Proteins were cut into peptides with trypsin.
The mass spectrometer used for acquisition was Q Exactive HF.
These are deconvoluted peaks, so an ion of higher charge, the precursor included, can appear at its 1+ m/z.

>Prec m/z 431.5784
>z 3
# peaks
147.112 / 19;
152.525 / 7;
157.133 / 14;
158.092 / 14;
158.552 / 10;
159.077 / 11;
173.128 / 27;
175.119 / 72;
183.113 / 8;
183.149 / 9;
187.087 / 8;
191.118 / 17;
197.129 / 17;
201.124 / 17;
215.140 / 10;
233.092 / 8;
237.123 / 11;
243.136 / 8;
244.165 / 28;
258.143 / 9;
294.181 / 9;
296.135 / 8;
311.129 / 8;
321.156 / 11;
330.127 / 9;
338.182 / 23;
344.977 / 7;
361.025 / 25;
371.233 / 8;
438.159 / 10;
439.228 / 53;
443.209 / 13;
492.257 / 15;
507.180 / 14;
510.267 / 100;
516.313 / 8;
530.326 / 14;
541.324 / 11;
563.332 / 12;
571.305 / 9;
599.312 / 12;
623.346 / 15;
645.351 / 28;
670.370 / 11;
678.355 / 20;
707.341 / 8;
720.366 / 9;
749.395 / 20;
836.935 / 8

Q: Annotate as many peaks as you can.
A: y1-NH3 = 158.092; y1 = 175.119; y2-NH3 = 321.156; int EAE = 330.127; y2 = 338.182; y3 = 439.228; int LEAE = 443.209; y4-H2O = 492.257; y4 = 510.267; b5 = 541.324; y5 = 623.346; b6 = 670.370

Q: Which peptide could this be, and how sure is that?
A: VKLEAEIATYR
Certainty: very high

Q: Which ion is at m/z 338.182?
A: The ion observed at m/z 338.182 is y2. It represents the last 2 residues (YR), charge 1+.